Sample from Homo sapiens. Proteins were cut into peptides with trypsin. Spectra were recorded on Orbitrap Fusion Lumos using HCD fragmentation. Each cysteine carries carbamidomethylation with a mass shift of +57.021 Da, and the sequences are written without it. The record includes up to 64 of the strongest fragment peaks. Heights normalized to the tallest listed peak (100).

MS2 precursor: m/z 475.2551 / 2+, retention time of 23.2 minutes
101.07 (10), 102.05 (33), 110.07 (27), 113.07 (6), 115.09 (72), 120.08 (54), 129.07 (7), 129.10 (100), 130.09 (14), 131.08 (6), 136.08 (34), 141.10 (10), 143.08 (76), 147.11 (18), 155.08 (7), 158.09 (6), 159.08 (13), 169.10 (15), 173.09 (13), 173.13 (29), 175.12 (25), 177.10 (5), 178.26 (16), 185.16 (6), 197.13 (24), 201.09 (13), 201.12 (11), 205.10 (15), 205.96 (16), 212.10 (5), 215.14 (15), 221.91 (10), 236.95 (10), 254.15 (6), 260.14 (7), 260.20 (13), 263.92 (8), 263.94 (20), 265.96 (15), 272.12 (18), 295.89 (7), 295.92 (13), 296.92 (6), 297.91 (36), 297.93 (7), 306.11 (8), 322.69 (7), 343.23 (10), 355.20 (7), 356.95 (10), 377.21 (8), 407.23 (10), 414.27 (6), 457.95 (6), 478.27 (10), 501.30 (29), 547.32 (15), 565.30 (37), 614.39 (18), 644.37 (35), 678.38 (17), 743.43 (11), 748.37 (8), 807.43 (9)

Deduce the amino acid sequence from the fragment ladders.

From precursor m/z 475.2551 and charge 2+, the neutral mass comes to 948.496 Da.

y ladder, starting at 19.018 for water plus a proton, read from the C-terminus:
y1 147.11: +128.09 = K
y2 260.20: +113.09 = L/I
y3 407.23: +147.03 = M(+15.99)
y4 478.27: +71.04 = A
y5 565.30: +87.03 = S
y6 678.38: +113.08 = L/I
y7 807.43: +129.05 = E
The whole peptide (MH+) lies 142.07 above the last y ion, matching maybe A + A

Reading from the N-terminal end, the b series starts at a proton (1.007):
b2 143.08: +142.07 = maybe A + A
b3 272.12: +129.04 = E

Putting the steps together: [gap 142.07]ELSAM(ox)LK. This is not a full sequence. L is written for L/I.

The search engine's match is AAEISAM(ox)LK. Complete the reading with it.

The gap of 142.07 is AA, calculated 142.074.
The whole peptide comes to 948.495 Da, against 948.496 measured.

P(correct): 0.99
Peak annotations: y1-18 (129.10), b2 (143.08), a2 (115.09), y5 (565.30), immonium E (102.05), y5-64 (501.30), b3 (272.12), y1 (147.11), y6-64 (614.39), y6 (678.38), y1-17 (130.09), y2 (260.20), y7-64 (743.43), y3-64 (343.23), y3 (407.23), y4 (478.27), y7 (807.43), int(SAM(ox)) (306.11), y4-64 (414.27)